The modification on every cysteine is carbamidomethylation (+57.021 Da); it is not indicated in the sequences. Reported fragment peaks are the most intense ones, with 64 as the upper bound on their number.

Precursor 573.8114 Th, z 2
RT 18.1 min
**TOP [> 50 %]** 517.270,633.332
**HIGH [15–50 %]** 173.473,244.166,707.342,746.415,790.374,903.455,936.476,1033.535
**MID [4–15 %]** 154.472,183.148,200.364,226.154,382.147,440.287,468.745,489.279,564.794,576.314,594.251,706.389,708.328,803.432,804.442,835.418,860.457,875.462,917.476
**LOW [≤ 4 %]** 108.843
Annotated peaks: 244.166: y2+, 440.287: y4+, 706.389: y6+, 835.418: y7+, 936.476: y8+, 468.745: y8++, 1033.535: y9+, 517.270: y9++, 707.342: b6+, 903.455: b8+, 226.154: y2-H2O+, 183.148: a2+, 875.462: a8+, 594.251: int. PTEHE
Assignment: IPTEHEPVPK
Est. probability: 99%
PTMs: none; Chemical formula: C52H83N13O16; Theoretical neutral mass: 1145.6081 Da; Mass error: +0.2 ppm; Explained intensity: 56%; Protein match: 60S ribosomal protein L20 (rpl20Aa, B6K219); Location: 13-22

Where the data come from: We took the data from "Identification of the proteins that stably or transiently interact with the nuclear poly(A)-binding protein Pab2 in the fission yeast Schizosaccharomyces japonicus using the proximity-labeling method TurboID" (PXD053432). Source organism: Schizosaccharomyces japonicus. Conditions of this sample: material: vegetative cells; genotype: parental strain (untagged); treatment: no bait (parental control); extract: streptavidin enrichment of biotinylated proteins. Cleavage enzyme: trypsin. The peptide ions were fragmented by HCD; the mass spectrometer was Orbitrap Fusion.